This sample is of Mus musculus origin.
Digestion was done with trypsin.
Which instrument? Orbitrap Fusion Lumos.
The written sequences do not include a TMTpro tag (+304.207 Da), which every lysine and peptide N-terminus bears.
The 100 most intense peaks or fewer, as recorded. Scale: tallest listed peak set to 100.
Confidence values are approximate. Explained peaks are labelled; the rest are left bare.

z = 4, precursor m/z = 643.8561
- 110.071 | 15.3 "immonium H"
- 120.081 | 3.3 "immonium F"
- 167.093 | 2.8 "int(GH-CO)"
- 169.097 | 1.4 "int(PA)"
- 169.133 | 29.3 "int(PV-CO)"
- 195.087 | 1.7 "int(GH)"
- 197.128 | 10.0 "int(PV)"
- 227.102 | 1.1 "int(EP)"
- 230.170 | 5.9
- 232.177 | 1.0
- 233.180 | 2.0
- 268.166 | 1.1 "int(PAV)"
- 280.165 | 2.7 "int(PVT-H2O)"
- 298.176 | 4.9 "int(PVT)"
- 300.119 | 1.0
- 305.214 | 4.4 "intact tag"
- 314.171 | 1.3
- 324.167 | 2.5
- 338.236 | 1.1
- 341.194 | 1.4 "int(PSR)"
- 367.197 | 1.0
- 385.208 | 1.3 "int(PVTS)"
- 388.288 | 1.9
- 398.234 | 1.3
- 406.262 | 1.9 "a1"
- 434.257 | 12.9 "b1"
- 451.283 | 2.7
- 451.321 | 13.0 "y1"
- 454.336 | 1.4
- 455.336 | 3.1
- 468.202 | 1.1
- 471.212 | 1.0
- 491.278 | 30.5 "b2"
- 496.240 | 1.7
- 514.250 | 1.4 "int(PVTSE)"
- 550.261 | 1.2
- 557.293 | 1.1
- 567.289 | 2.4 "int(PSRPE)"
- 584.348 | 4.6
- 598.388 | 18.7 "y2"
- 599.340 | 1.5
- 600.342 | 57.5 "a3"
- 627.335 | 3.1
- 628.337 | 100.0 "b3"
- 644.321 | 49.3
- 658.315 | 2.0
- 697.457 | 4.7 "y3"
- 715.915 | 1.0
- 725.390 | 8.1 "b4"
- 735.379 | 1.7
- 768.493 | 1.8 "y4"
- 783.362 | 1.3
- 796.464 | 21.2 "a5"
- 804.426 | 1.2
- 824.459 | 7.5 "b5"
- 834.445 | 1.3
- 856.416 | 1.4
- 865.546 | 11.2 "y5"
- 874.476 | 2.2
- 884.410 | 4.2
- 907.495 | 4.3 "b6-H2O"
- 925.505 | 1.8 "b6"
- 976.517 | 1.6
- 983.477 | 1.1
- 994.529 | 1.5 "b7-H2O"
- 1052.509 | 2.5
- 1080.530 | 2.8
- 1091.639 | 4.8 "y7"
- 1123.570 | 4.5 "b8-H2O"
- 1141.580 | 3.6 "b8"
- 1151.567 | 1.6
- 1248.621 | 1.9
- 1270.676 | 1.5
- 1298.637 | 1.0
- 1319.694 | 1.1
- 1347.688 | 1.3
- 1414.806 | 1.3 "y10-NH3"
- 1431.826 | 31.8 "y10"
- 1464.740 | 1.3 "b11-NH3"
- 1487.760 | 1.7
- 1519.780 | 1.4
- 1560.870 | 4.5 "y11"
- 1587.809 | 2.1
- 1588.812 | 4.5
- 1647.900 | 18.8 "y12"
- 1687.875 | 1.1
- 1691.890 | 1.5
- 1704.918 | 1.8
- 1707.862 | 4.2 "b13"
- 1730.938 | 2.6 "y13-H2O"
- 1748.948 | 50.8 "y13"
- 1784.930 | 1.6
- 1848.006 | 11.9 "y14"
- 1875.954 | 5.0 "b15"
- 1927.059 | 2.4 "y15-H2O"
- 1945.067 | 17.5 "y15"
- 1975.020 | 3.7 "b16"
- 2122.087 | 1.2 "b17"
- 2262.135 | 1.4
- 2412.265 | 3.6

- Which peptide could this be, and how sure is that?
  EGHPVTSEPSRPEPAVFK
Chance of being right: 99%